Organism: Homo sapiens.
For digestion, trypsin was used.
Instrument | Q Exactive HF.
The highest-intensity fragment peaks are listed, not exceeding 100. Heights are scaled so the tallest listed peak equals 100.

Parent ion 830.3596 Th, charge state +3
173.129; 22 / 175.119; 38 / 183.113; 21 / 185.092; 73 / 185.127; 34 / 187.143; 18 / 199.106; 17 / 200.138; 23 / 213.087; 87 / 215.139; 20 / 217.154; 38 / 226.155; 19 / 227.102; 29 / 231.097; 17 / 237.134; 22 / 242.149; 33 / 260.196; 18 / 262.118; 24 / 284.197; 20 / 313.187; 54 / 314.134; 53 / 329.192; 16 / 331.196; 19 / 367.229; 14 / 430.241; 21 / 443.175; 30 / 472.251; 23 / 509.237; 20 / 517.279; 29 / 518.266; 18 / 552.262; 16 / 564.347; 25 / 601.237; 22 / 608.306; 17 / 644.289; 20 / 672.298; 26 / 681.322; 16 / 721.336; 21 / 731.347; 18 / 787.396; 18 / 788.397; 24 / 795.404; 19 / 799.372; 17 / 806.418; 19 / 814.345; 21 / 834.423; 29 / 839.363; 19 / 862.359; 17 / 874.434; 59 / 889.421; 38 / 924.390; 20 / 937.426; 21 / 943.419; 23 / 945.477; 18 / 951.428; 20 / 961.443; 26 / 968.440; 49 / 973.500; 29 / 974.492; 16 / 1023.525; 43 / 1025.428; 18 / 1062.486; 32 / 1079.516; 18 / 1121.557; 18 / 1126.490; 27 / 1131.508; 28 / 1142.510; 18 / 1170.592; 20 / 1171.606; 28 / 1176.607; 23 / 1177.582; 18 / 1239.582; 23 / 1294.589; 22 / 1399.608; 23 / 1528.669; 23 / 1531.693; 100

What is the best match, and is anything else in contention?
  PDTEGTFNVEC[+57.0215]LTTDHYTGGM[+15.9949]K (99%)

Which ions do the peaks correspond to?
y5	509.237
y6	672.298
y8	924.390
y9	1025.428
y10	1126.490
y11	1239.582
y12	1399.608
y13	1528.669
y14²⁺	814.345
b2	213.087
b3	314.134
b4	443.175
b6	601.237
b8	862.359
b9	961.443
y6-CH4SO	608.306
y10-CH4SO	1062.486
b9-H2O	943.419
a2	185.092